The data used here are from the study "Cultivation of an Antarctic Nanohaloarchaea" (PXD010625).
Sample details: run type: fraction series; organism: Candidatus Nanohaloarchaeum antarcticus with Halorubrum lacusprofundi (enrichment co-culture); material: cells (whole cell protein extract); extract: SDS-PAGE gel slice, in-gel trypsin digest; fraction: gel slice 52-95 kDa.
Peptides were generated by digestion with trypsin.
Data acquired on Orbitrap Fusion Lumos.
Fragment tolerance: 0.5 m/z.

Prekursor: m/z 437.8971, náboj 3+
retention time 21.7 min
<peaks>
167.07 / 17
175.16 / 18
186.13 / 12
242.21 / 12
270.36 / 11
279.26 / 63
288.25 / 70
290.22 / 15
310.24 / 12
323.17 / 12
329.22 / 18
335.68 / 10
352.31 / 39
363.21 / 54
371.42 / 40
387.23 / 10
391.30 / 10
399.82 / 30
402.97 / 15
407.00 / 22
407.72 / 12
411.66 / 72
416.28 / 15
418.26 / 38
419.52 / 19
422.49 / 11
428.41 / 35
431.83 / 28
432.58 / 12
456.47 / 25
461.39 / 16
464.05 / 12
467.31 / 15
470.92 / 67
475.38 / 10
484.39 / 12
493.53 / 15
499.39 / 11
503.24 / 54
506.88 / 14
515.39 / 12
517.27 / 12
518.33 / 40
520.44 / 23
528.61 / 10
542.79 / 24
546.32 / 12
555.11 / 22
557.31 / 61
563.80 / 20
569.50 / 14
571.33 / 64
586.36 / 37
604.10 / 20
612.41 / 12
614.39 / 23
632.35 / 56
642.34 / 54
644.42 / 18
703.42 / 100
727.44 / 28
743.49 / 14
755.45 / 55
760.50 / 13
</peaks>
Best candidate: ARVEDALH[+57.0215]STR
Probability: 90%
Molecular formula: C53H90N20O19; Precursor error: +0.3 ppm; Intensity explained: 29%; Measured neutral mass: 1310.669 Da
Peak identities: y1 175.16; y3 363.21; y4 557.31; y4++ 279.26; y5++ 335.68; y6++ 371.42; y8++ 493.53; y9++ 542.79; b5 571.33; b6 642.34; b7 755.45; b8++ 475.38; b10++ 569.50; b3-NH3 310.24